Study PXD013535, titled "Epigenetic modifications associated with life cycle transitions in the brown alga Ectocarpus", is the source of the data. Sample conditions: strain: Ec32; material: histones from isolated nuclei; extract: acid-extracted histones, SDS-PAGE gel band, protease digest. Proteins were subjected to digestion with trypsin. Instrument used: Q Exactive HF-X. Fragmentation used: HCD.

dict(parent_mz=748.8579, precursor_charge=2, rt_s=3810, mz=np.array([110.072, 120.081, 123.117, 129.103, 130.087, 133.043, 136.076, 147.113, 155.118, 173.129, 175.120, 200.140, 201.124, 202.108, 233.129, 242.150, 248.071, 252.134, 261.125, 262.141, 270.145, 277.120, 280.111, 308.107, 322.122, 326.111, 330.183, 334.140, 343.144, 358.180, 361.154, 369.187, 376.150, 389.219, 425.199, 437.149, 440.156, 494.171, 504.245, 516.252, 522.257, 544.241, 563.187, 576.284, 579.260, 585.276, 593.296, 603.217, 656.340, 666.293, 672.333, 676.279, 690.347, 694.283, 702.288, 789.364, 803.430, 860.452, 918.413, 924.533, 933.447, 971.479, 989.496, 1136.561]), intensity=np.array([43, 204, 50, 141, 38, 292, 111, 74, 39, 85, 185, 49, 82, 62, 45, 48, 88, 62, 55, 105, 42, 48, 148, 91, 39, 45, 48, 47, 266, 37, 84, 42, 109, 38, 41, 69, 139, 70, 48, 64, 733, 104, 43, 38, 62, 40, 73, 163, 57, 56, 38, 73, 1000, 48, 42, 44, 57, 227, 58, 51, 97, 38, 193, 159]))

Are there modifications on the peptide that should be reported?
Yes, it bears carbamidomethylation on C3.

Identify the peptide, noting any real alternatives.
LSC[+57.0215]FEGIPAPYDK
Confidence: 99%

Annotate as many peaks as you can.
147.113,y1 +K
262.141,y2 +D
425.199,y3 +Y
522.257,y4 +P
593.296,y5 +A
690.347,y6 +P
803.430,y7 +I
860.452,y8 +G
989.496,y9 +E
1136.561,y10 +F
201.124,b2 +LS
361.154,b3 +C[+57.0215]
694.283,b6 +FEG
129.103,y1-H2O
130.087,y1-NH3
504.245,y4-H2O
672.333,y6-H2O
971.479,y9-H2O
343.144,b3-H2O
676.279,b6-H2O
789.364,b7-H2O
173.129,a2
666.293,a6
233.129,int(PY-CO)
248.071,int(SC[+57.0215])
261.125,int(PY)
277.120,int(FE)
280.111,int(C[+57.0215]F-CO)
308.107,int(C[+57.0215]F)
334.140,int(FEG)
376.150,int(PYD)
437.149,int(C[+57.0215]FE)
494.171,int(C[+57.0215]FEG)
544.241,int(PAPYD)
120.081,imm F
133.043,imm C(cam)
136.076,imm Y

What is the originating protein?
60S ribosomal protein L13a (Esi_0008_0066, D7G6W9), residues 101 to 113.